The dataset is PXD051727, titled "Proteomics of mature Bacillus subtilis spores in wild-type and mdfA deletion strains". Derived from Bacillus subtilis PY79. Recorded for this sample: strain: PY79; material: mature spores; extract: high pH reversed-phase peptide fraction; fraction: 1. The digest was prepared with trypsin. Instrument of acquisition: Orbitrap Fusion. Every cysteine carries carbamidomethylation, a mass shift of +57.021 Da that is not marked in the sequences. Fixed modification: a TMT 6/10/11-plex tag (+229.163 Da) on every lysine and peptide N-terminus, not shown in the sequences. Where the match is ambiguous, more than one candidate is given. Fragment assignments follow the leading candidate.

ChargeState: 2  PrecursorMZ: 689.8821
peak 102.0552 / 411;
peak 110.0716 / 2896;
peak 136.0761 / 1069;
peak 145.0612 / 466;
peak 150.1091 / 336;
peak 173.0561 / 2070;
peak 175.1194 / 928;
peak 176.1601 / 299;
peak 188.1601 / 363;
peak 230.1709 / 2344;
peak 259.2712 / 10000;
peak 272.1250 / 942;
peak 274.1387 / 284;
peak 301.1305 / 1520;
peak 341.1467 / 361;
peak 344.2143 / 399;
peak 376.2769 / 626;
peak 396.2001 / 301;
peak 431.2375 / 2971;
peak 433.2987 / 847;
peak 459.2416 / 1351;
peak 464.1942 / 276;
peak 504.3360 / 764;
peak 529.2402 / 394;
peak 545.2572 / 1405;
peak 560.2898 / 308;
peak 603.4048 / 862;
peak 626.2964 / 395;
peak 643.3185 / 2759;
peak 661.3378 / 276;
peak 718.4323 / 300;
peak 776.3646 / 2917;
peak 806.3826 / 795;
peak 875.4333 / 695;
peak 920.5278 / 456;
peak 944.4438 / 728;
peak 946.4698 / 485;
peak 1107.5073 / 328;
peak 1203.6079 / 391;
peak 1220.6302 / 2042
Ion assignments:
376.2769,y1 +K
433.2987,y2 +G
504.3360,y3 +A
603.4048,y4 +V
718.4323,y5 +D
920.5278,y7 +TT
344.2143,b1 +N
459.2416,b2 +D
560.2898,b3 +T
661.3378,b4 +T
776.3646,b5 +D
875.4333,b6 +V
946.4698,b7 +A
230.1709,whole tag
Peptide matches:
#1 NDTTDVAGK: 99%
Modified residues: only the fixed ones
Molecular formula: C52[13C]8H101N13[15N]2O21
Precursor error: -0.7 ppm
Explained intensity: 27%
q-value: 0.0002
Protein: Uncharacterized protein YozQ (yozQ, Q7WY68)
Location: 51-59
Protein's organism: Bacillus subtilis
Observed mass: 1377.750 Da